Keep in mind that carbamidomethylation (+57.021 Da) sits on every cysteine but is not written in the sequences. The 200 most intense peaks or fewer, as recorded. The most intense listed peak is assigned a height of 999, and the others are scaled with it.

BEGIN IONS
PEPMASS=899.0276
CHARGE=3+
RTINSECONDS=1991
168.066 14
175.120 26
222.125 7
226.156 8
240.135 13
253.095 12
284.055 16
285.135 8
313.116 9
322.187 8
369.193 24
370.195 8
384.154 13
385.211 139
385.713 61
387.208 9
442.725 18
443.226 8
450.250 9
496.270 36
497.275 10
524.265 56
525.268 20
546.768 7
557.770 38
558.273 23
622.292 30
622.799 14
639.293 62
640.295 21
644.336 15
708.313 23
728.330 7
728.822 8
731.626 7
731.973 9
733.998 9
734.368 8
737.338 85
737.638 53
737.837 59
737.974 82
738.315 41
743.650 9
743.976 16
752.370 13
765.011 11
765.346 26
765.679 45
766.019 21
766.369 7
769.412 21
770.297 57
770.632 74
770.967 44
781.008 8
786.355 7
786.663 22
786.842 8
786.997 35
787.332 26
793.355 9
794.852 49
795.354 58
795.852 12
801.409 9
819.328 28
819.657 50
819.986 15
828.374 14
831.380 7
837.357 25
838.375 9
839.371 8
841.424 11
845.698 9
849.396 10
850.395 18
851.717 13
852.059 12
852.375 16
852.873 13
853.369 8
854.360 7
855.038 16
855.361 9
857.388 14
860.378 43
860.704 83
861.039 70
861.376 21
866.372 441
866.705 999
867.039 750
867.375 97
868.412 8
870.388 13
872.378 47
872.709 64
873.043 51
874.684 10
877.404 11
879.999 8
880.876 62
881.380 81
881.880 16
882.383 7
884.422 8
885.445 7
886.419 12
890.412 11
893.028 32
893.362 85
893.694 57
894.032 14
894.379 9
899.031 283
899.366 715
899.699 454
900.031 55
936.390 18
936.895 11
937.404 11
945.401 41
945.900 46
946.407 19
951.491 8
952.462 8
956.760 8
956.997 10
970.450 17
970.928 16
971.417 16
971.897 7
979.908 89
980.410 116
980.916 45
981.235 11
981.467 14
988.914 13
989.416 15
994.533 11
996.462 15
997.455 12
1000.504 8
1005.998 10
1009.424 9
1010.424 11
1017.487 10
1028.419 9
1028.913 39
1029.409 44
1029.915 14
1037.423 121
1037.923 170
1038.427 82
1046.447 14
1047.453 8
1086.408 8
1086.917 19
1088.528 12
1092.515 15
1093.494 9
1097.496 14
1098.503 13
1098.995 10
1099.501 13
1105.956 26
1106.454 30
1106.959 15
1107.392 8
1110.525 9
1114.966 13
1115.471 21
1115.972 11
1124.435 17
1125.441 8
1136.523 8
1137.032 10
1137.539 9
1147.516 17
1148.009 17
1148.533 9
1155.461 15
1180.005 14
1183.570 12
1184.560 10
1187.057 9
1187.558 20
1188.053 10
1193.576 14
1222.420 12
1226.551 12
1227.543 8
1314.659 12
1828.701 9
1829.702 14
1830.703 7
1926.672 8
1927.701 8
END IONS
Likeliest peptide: (-17.03)-QKFHDS(+79.97)EGDDTEETEDYRQFR (prob. 99%)
PTMs: cyclisation to pyroglutamate on the N-terminus and phosphorylation on S6 | Elemental formula: C110H156N31O47P | Precursor mass error: +3.8 ppm | Explained intensity: 76% | Bonds covered: 15 of 20 | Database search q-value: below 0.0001 | Source protein: Bcl-2-associated transcription factor 1 (Bclaf1, Q8K019) | Location: 390-410 | Species: Mus musculus | Observed mass: 2694.061 Da | Order not shown by the fragments: Q1-K2, G8-D9, T11-E12, T14-E15, Y17-R18
Labelled peaks: 866.705 p-H3PO4+++ isotope, 867.039 p-H3PO4+++ 2nd isotope, 899.366 p+++ isotope, 899.699 p+++ 2nd isotope, 866.372 p-H3PO4+++, 899.031 p+++, 1037.923 y17-H3PO4++ isotope, 385.211 y5++, 1037.423 y17-H3PO4++, 980.410 y16-H3PO4++ isotope, 867.375 p-H3PO4+++ 3rd isotope, 979.908 y16-H3PO4++, 893.362 p-NH3+++, 737.338 y11++, 1038.427 y17-H3PO4++ 2nd isotope, 881.380 y14++ isotope, 770.632 y18+++ isotope, 639.293 b5, 880.876 y14++, 385.713 y5++ isotope, 737.837 y11++ isotope, 795.354 y12++ isotope, 893.694 p-NH3+++ isotope, 770.297 y18+++, 524.265 b4, 900.031 p+++ 3rd isotope, 794.852 y12++, 945.900 y15++ isotope, 980.916 y16-H3PO4++ 2nd isotope, 770.967 y18+++ 2nd isotope, 945.401 y15++, 557.770 y8++, 496.270 a4, 893.028 p-H2O+++, 1106.454 y18-H3PO4++ isotope, 622.292 y9++, 175.120 y1, 1105.956 y18-H3PO4++, 837.357 b7-H3PO4, 369.193 b3-H2O, 708.313 b6-H3PO4, 558.273 y8++ isotope, 640.295 b5 isotope, 769.412 y5, 525.268 b4 isotope, 946.407 y15++ 2nd isotope, 1086.917 y17++ isotope, 936.390 y15-H2O++, 442.725 y6++, 1124.435 b10-H3PO4, 881.880 y14++ 2nd isotope, 1106.959 y18-H3PO4++ 2nd isotope, 996.462 y7-NH3, 894.032 p-NH3+++ 2nd isotope, 622.799 y9++ isotope, 1829.702 b16-H3PO4 isotope, 240.135 b2, 1226.551 y9-NH3, 253.095 int. HD, 795.852 y12++ 2nd isotope, 1222.420 b10, 937.404 y15-H2O++ 2nd isotope, 936.895 y15-H2O++ isotope, 497.275 a4 isotope, 387.208 b3, 1828.701 b16-H3PO4, 894.379 b8-H3PO4, 450.250 y3, 1125.441 b10-H3PO4 isotope, 285.135 int. FH, 1086.408 y17++, 1926.672 b16, 1107.392 b9, 728.822 y11-NH3++, 370.195 b3-H2O isotope, 443.226 y6++ isotope, 322.187 y2, 1830.703 b16-H3PO4 2nd isotope, 728.330 y11-H2O++, 222.125 b2-H2O, 882.383 y14++ 3rd isotope

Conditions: Origin (species): Mus musculus. Conditions of this sample: strain: C57; material: sensorimotor cortex homogenate; treatment: alpha-synuclein preformed fibrils; time: 3 months post-injection; extract: phosphopeptide enrichment (PolyMAC). The proteins were cleaved with trypsin. Instrument: Orbitrap Fusion Lumos, HCD.